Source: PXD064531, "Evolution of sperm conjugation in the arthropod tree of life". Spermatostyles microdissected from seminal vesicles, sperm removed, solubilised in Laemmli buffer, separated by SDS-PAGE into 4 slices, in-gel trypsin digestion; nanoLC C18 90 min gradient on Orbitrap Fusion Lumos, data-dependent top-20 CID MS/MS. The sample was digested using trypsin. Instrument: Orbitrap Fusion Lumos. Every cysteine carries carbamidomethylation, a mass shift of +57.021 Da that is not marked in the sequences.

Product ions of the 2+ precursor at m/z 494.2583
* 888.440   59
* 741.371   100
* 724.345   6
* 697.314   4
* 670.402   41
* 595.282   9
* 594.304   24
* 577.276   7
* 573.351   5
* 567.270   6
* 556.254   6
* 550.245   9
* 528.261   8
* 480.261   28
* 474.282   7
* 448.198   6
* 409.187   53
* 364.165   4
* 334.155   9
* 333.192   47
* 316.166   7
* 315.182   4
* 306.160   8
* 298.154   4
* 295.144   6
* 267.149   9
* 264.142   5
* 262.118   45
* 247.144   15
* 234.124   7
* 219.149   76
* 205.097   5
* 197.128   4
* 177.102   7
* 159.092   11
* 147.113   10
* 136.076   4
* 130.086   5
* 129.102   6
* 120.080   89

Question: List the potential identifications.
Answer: VFFNFWK (prob. 99%)

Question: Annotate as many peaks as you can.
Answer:
120.080	Imm-F
129.102	y_1-H2O
130.086	y_1-NH3
147.113	y_1
159.092	Imm-W
219.149	a_2
234.124	FN-CO internal
247.144	b_2
262.118	FN internal
267.149	FF-CO internal
295.144	FF internal
306.160	FW-CO internal
315.182	y_2-H2O
316.166	y_2-NH3
333.192	y_2
334.155	FW internal
409.187	FFN internal
448.198	NFW internal
480.261	y_3
556.254	FFNF internal
577.276	y_4-NH3
594.304	y_4
724.345	y_5-NH3
741.371	y_5
888.440	y_6

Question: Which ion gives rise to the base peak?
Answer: The peak at m/z 741.371 belongs to y_5, i.e. the last 5 residues (FNFWK), charge 1+.

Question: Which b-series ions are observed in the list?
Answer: b2.